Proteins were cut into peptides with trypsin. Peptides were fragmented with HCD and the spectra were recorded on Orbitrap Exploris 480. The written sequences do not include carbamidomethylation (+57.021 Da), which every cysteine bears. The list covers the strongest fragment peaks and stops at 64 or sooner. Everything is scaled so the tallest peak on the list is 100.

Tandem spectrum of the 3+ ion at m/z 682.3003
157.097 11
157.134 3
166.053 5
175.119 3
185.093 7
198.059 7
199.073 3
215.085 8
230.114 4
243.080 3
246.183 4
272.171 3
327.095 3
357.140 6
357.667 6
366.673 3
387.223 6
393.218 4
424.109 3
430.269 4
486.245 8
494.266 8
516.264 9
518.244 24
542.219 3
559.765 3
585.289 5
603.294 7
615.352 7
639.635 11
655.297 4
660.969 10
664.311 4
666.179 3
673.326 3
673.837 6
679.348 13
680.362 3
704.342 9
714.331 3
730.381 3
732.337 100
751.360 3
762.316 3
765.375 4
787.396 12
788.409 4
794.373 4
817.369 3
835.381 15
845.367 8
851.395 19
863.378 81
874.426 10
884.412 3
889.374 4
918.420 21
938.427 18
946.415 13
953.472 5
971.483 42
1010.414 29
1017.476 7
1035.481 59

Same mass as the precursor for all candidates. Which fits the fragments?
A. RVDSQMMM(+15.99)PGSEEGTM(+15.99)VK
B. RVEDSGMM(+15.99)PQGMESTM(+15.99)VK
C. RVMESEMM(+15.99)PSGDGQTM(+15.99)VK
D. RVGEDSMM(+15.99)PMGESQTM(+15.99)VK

C, namely RVMESEMM(+15.99)PSGDGQTM(+15.99)VK. b and y ions matched to peaks: 3 for A, 3 for B, 16 for C and 3 for D.

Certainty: very high, 99%
Fragment assignments:
* 157.10 = internal-PS-CO
* 185.09 = internal-PS
* 230.11 = internal-QT
* 246.18 = y2
* 357.14 = internal-PSGD
* 357.67 = b6-H2O(2+)
* 366.67 = b6(2+)
* 387.22 = b3
* 393.22 = y3
* 430.27 = y4-CH4SO
* 486.25 = y10-CH4SO(2+)
* 494.27 = y4
* 516.26 = b4
* 518.24 = y10(2+)
* 542.22 = internal-PSGDGQ
* 585.29 = b5-H2O
* 603.29 = b5
* 615.35 = y6-CH4SO
* 660.97 = parent-CH4SO(3+)
* 679.35 = y6
* 704.34 = a6
* 714.33 = b6-H2O
* 732.34 = b6
* 787.40 = y8-CH4SO
* 794.37 = y7
* 835.38 = a7
* 845.37 = b7-H2O
* 851.40 = y8
* 863.38 = b7
* 874.43 = y9-CH4SO
* 938.43 = y9
* 946.42 = b8-CH4SO
* 971.48 = y10-CH4SO
* 1010.41 = b8
* 1017.48 = y10-H2O
* 1035.48 = y10